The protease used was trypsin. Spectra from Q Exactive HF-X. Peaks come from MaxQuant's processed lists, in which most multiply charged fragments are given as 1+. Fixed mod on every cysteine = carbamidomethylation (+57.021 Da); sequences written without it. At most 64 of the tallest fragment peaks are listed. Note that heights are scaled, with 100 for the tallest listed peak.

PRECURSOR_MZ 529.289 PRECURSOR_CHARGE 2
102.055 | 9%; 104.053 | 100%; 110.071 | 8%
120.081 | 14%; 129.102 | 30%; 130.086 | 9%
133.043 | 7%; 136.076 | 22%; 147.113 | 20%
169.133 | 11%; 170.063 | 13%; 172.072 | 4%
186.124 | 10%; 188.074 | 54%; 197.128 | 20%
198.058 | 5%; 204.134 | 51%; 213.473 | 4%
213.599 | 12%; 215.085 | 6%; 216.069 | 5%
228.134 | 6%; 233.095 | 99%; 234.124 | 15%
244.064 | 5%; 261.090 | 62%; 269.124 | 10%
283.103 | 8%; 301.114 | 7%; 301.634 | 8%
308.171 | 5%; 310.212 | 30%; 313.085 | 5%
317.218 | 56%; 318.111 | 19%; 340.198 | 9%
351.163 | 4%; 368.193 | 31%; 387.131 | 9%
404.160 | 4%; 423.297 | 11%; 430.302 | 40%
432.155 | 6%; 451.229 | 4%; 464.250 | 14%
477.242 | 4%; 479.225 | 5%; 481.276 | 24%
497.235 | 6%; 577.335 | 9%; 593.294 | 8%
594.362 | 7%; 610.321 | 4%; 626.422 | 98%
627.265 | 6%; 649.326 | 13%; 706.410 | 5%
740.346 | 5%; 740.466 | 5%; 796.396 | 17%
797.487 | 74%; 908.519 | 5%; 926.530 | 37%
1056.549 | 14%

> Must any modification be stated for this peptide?
No.

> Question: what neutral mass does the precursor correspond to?
In daltons, 1056.563, from (m/z − 1.00728) × 2.

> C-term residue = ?
K = lysine.

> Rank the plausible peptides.
MEGNPVILGK - 0.99

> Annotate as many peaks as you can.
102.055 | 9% E immonium; 104.053 | 100% M immonium; 110.071 | 8% none
120.081 | 14% none; 129.102 | 30% y1-H2O; 130.086 | 9% y1-NH3
133.043 | 7% none; 136.076 | 22% none; 147.113 | 20% y1
169.133 | 11% int(PV-CO); 170.063 | 13% none; 172.072 | 4% int(GN)
186.124 | 10% y2-H2O; 188.074 | 54% none; 197.128 | 20% int(PV)
198.058 | 5% none; 204.134 | 51% y2; 213.473 | 4% none
213.599 | 12% none; 215.085 | 6% none; 216.069 | 5% none
228.134 | 6% none; 233.095 | 99% a2; 234.124 | 15% none
244.064 | 5% none; 261.090 | 62% b2; 269.124 | 10% int(GNP)
283.103 | 8% int(EGN-H2O); 301.114 | 7% int(EGN); 301.634 | 8% none
308.171 | 5% none; 310.212 | 30% int(PVI); 313.085 | 5% none
317.218 | 56% y3; 318.111 | 19% b3; 340.198 | 9% none
351.163 | 4% none; 368.193 | 31% int(GNPV); 387.131 | 9% none
404.160 | 4% a4; 423.297 | 11% int(PVIL); 430.302 | 40% y4
432.155 | 6% b4; 451.229 | 4% none; 464.250 | 14% none
477.242 | 4% none; 479.225 | 5% none; 481.276 | 24% none
497.235 | 6% none; 577.335 | 9% none; 593.294 | 8% none
594.362 | 7% none; 610.321 | 4% none; 626.422 | 98% y6
627.265 | 6% none; 649.326 | 13% none; 706.410 | 5% none
740.346 | 5% none; 740.466 | 5% y7; 796.396 | 17% none
797.487 | 74% y8; 908.519 | 5% y9-H2O; 926.530 | 37% y9
1056.549 | 14% none

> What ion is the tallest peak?
Peak at m/z 104.053, assigned M immonium: the immonium ion of methionine.

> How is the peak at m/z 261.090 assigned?
The signal at m/z 261.090 is annotated b2: the first 2 residues (ME), charge 1+.

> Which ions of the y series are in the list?
y1, y2, y3, y4, y6, y7, y8 and y9.

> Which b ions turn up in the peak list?
b2, b3 and b4.